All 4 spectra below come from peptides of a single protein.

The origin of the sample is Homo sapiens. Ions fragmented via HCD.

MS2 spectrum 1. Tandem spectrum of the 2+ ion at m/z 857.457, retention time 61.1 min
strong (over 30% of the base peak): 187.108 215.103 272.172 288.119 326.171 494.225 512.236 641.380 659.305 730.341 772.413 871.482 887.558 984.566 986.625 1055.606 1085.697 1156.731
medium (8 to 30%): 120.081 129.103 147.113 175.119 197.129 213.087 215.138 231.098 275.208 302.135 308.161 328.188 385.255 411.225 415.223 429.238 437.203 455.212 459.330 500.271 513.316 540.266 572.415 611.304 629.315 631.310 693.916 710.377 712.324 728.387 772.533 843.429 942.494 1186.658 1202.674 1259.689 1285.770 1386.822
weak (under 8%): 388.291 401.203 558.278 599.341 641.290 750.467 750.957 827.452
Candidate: (-17.03)-QLTEGFALVMQQLPR
Certainty: near certain, 99%
Labelled peaks:
* 120.081 = imm. F
* 175.119 = y1
* 197.129 = a2
* 213.087 = int TE-H2O
* 215.138 = int LT
* 231.098 = int TE
* 272.172 = y2
* 288.119 = int TEG
* 308.161 = b3-H2O
* 326.171 = b3
* 385.255 = y3
* 401.203 = int LTEG
* 437.203 = b4-H2O
* 455.212 = b4
* 494.225 = b5-H2O
* 512.236 = b5
* 513.316 = y4
* 631.310 = a6
* 641.290 = b6-H2O
* 641.380 = y5
* 659.305 = b6
* 730.341 = b7
* 772.413 = y6
* 843.429 = b8
* 871.482 = y7
* 942.494 = b9
* 984.566 = y8
* 1055.606 = y9
* 1202.674 = y10
* 1259.689 = y11

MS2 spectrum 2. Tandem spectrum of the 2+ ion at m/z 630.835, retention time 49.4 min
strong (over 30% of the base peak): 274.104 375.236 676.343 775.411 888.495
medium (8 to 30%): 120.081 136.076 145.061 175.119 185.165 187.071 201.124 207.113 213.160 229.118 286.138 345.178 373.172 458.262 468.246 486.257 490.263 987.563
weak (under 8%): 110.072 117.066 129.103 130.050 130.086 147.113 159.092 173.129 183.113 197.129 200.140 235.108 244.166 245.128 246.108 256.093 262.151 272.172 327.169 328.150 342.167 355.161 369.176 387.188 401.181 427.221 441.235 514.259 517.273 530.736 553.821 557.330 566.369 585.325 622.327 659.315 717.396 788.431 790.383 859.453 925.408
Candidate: SGEVLVWDLSR
Certainty: near certain, 99%
Labelled peaks:
* 117.066 = a2
* 145.061 = b2
* 159.092 = imm. W
* 173.129 = int LS-CO
* 175.119 = y1
* 183.113 = int LS-H2O
* 185.165 = int VL-CO
* 187.071 = int GE
* 201.124 = int LS
* 213.160 = int VL
* 229.118 = int EV
* 245.128 = y2-NH3
* 246.108 = a3
* 256.093 = b3-H2O
* 262.151 = y2
* 274.104 = b3
* 286.138 = int GEV
* 345.178 = a4
* 355.161 = b4-H2O
* 373.172 = b4
* 375.236 = y3
* 401.181 = int VWD
* 458.262 = a5
* 468.246 = b5-H2O
* 486.257 = b5
* 490.263 = y4
* 557.330 = a6
* 585.325 = b6
* 659.315 = y5-NH3
* 676.343 = y5
* 775.411 = y6
* 888.495 = y7
* 987.563 = y8

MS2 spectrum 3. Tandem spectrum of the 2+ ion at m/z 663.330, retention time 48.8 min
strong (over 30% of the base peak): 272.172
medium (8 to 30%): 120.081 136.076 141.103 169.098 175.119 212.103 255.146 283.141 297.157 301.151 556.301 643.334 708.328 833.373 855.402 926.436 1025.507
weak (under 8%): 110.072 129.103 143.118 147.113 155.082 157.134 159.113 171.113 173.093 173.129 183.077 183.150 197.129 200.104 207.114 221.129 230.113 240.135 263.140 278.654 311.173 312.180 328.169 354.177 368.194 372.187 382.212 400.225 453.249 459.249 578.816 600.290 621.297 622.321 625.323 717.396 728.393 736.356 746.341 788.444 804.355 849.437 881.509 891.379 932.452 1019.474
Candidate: GATAVAFSSFDPR
Certainty: near certain, 99%
Labelled peaks:
* 120.081 = imm. F
* 143.118 = int AV-CO
* 155.082 = int AT-H2O
* 171.113 = int AV
* 173.093 = int AT
* 175.119 = y1
* 212.103 = b3-H2O
* 230.113 = b3
* 255.146 = y2-NH3
* 272.172 = y2
* 283.141 = b4-H2O
* 301.151 = b4
* 382.212 = b5-H2O
* 400.225 = b5
* 453.249 = b6-H2O
* 621.297 = y5
* 708.328 = y6
* 855.402 = y7
* 926.436 = y8
* 1025.507 = y9

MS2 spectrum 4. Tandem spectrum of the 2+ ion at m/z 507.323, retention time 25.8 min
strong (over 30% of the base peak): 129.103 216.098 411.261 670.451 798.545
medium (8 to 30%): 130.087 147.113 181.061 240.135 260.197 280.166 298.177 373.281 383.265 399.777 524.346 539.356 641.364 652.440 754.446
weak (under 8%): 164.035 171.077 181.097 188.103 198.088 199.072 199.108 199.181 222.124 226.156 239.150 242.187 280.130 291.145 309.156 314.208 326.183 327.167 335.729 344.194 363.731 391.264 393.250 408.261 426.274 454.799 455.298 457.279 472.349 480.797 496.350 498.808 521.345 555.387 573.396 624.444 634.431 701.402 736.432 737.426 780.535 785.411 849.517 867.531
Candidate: SQKPTVLIK
Certainty: near certain, 99%
Labelled peaks:
* 129.103 = y1-H2O
* 130.087 = y1-NH3
* 147.113 = y1
* 181.097 = int PT-H2O
* 188.103 = a2
* 198.088 = b2-H2O
* 199.072 = b2-NH3
* 199.108 = int PT
* 216.098 = b2
* 226.156 = int KP
* 242.187 = y2-H2O
* 260.197 = y2
* 280.166 = int PTV-H2O
* 298.177 = int PTV
* 314.208 = int TVL
* 326.183 = b3-H2O
* 327.167 = b3-NH3
* 335.729 = y6++
* 344.194 = b3
* 373.281 = y3
* 391.264 = y7-NH3++
* 399.777 = y7++
* 411.261 = int PTVL
* 426.274 = int KPTV
* 454.799 = y8-H2O++
* 455.298 = y8-NH3++
* 472.349 = y4
* 498.808 = prec-NH3++
* 524.346 = int PTVLI
* 555.387 = y5-H2O
* 573.396 = y5
* 641.364 = b6
* 652.440 = y6-H2O
* 670.451 = y6
* 736.432 = b7-H2O
* 737.426 = b7-NH3
* 754.446 = b7
* 780.535 = y7-H2O
* 798.545 = y7
* 849.517 = b8-H2O
* 867.531 = b8

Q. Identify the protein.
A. Cytoplasmic dynein 2 intermediate chain 2 (DYNC2I2, Q96EX3).

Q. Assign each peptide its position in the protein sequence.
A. SGEVLVWDLSR (239-249), QLTEGFALVMQQLPR (307-321), GATAVAFSSFDPR (336-348), SQKPTVLIK (469-477).

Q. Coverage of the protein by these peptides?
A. Sequence coverage: 48/536 residues, 9%.